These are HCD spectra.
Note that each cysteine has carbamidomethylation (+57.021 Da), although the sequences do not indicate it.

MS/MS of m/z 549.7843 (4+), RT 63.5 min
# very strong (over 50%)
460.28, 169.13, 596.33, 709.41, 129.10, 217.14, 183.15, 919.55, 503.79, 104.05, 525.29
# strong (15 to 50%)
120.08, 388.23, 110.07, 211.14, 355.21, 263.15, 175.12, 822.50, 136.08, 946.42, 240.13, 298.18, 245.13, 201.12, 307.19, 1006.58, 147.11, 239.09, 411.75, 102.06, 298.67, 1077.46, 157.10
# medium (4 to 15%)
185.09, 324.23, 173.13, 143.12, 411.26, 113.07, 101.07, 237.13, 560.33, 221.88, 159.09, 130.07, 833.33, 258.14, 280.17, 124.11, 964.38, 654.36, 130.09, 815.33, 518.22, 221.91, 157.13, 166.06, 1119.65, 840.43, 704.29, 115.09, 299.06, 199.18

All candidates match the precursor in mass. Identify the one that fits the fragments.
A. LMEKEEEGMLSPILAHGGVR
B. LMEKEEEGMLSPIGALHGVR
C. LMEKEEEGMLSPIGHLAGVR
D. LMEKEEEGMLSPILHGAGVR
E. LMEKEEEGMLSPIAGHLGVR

LMEKEEEGMLSPILAHGGVR (A). Series b and y, matched ions: 20 for A, 16 for B, 16 for C, 18 for D and 16 for E.

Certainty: 99%
Fragment assignments: 102.06 imm E, 104.05 imm M, 110.07 imm H, 129.10 internal GV-CO, 157.10 internal GV, 173.13 internal LS-CO, 175.12 y1, 183.15 internal PI-CO, 185.09 internal SP, 201.12 internal LS, 211.14 internal PI, 217.14 a2, 240.13 internal EK-H2O, 245.13 b2, 258.14 internal EK, 263.15 y5^2, 280.17 internal LSP-H2O, 298.18 internal LSP, 298.67 y6^2, 307.19 y9^3, 324.23 internal PIL, 355.21 y7^2, 388.23 y4, 411.26 internal LSPI, 411.75 y8^2, 460.28 y9^2, 503.79 y10^2, 518.22 internal MEKE, 525.29 y5, 560.33 y11^2, 596.33 y6, 654.36 y13^2, 709.41 y7, 822.50 y8, 919.55 y9, 946.42 b8, 1006.58 y10, 1077.46 b9